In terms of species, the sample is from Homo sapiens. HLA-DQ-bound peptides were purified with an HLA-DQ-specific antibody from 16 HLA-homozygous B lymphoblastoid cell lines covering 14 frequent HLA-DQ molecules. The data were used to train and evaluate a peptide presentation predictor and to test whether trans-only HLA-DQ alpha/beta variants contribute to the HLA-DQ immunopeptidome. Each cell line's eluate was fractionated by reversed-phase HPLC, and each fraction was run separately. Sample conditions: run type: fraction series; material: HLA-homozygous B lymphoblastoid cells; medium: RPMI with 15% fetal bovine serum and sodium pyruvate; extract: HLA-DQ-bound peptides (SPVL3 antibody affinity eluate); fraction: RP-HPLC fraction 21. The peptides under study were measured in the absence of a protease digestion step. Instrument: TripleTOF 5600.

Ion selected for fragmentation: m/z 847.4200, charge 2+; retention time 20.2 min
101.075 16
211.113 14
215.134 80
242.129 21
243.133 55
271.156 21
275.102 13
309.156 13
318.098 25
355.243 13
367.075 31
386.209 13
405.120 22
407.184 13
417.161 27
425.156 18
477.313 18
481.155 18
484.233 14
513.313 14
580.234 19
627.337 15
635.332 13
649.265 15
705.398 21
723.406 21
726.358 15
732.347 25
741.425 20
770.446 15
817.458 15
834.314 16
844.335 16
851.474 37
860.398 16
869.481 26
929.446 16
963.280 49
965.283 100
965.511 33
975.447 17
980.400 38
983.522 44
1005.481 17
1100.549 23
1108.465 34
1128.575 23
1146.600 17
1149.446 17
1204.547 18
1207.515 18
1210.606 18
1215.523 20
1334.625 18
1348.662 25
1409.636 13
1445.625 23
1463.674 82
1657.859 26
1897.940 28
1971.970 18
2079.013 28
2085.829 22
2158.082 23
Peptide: ELLQKEQNYSDDVL
Probability: 99%
Other possibilities: n/a
Mods: none
Theoretical neutral mass: 1692.8206 Da
Share of listed intensity explained: 29%
Cleavages seen: 7 of 13
Protein match: Amyloid-beta precursor protein (APP, P05067)
Position in protein: 564-577
Observed mass: 1692.825 Da
Order not shown by the fragments: E1-L2, L3-E6, S10-D11, V13-L14
Explained peaks: b2 at 243.133, internal SDD at 318.098, internal QKE at 386.209, b6-H2O at 723.406, y12^2 at 726.358, b12^2 at 732.347, b6 at 741.425, b7-H2O at 851.474, b7 at 869.481, b8-H2O at 965.511, b8 at 983.522, b9-H2O at 1128.575, b9 at 1146.600, b11 at 1348.662, b12 at 1463.674